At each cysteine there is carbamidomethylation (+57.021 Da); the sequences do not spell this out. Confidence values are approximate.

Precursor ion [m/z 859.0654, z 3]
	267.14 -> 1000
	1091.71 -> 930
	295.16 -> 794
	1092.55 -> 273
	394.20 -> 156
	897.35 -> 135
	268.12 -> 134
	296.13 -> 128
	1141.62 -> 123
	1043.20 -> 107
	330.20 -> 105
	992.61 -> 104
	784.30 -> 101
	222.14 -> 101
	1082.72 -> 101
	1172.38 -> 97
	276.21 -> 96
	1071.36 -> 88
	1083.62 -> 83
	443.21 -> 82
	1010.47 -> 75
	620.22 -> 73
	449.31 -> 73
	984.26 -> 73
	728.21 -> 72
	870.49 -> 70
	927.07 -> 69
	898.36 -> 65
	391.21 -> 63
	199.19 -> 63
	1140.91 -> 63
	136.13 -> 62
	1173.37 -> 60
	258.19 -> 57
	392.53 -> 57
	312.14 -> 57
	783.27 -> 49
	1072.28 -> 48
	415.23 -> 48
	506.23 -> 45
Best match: MYVPTMIFGHLLTSSNYNDDEK
Assignment confidence: almost certain, 99%
Competing matches: none
Elemental formula: C114H171N27O37S2
Monoisotopic mass: 2574.1771 Da
Mass error: -1.0 ppm
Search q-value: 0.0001
Protein match: DNA topoisomerase 2 (Top2, P15348)
Residues: 116-137
Taxon: Drosophila melanogaster
Neutral mass: 2574.174 Da
Residues the ladder does not order: M1-Y2, F8-L12, E21-K22
Explained peaks:
- 136.13: immonium Y
- 258.19: y2-H2O
- 267.14: a2
- 276.21: y2
- 295.16: b2
- 391.21: y3
- 394.20: b3
- 449.31: y7²⁺
- 506.23: y4
- 620.22: y5
- 728.21: y19³⁺
- 783.27: y6
- 870.49: y15²⁺
- 897.35: y7
- 898.36: y7 13C
- 927.07: y16²⁺
- 984.26: y8
- 992.61: y17²⁺
- 1043.20: y18²⁺
- 1071.36: y9
- 1072.28: y9 13C
- 1082.72: y19-H2O²⁺
- 1091.71: y19²⁺
- 1140.91: y20²⁺
- 1172.38: y10
- 1173.37: y10 13C

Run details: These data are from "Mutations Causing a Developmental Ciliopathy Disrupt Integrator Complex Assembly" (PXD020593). Organisms in this study: Drosophila melanogaster and Homo sapiens. The study identifies INTS13 germline variants in families with an oral-facial-digital ciliopathy and tests how they affect Integrator complex assembly. These runs are affinity pull-downs from nuclear extracts of S2 cells expressing tagged wild-type INTS13, the two patient-derived INTS13 variants, or INTS15, compared with control pull-downs, to identify co-purifying Integrator subunits. Nuclear extracts, anti-FLAG agarose immunoprecipitation, S-Trap digestion with trypsin; nanoLC-MS/MS on C18 PepMap column, Orbitrap Fusion, positive mode top-speed DDA with ion-trap CID MS/MS, label free. Sample details: strain: S2. Proteins were cut into peptides with trypsin. What were the spectra measured on? Orbitrap Fusion. Low-resolution MS/MS; allow 0.5 m/z on fragment masses.